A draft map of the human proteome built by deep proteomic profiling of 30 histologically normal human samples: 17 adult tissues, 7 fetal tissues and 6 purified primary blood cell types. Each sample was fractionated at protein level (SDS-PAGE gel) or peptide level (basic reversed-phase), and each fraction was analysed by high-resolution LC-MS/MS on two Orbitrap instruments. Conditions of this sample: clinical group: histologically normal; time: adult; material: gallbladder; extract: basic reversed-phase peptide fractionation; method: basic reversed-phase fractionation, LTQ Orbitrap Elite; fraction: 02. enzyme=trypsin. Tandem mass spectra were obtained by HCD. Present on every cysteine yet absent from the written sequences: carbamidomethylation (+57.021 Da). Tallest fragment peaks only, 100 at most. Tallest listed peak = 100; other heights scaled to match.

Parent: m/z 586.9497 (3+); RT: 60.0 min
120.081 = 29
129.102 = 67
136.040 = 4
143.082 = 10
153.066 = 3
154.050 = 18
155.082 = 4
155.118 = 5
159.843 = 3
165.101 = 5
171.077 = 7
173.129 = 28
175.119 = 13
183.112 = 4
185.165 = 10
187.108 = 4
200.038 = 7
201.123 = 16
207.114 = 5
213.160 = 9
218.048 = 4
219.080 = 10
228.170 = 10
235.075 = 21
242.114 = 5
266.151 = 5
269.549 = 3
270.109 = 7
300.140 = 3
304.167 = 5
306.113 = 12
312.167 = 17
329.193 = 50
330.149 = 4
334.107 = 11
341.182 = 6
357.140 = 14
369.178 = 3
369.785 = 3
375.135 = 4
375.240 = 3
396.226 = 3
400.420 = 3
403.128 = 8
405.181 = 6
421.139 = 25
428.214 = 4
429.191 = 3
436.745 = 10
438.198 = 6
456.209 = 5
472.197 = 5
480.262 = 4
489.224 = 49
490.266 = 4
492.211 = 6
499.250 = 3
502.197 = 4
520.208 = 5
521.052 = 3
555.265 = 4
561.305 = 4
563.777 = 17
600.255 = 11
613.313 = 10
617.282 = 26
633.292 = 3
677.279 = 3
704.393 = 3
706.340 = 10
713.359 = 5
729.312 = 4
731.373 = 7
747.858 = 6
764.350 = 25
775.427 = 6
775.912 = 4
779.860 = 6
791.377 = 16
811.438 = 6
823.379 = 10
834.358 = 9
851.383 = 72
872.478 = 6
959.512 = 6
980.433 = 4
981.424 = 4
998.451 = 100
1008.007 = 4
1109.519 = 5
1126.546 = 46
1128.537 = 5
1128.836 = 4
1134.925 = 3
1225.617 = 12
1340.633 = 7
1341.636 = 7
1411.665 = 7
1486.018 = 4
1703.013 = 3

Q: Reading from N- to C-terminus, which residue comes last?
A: It is arginine (R).

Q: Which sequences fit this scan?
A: ISM[+15.9949]ADVKFSFQCPGR
Est. probability: 0.99

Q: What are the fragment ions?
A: 175.119 y1; 329.193 y3; 165.101 y3^2; 489.224 y4; 617.282 y5; 764.350 y6; 851.383 y7; 998.451 y8; 1126.546 y9; 563.777 y9^2; 1225.617 y10; 613.313 y10^2; 1340.633 y11; 706.340 y12^2; 779.860 y13^2; 823.379 y14^2; 201.123 b2; 633.292 b6; 312.167 y3-17; 472.197 y4-17; 600.255 y5-17; 834.358 y7-17; 980.433 y8-18; 981.424 y8-17; 1109.519 y9-17; 555.265 y9-17^2; 747.858 y13-64^2; 791.377 y14-64^2; 183.112 b2-18; 330.149 b3-18; 173.129 a2; 155.082 internal PG; 219.080 internal M[+15.9949]A; 228.170 internal VK; 235.075 internal SM[+15.9949]; 306.113 internal SM[+15.9949]A; 334.107 internal M[+15.9949]AD; 375.240 internal VKF; 421.139 internal SM[+15.9949]AD; 490.266 internal DVKF; 120.081 immonium F; 1341.636 y11 isotope

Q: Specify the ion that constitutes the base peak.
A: That peak, m/z 998.451, is y8: the last 8 residues (FSFQCPGR), charge 1+.

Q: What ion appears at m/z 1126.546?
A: For m/z 1126.546, the assignment is y9: the last 9 residues (KFSFQCPGR), charge 1+.

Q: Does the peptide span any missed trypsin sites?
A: Yes, 1; the enzyme did not cut after K7.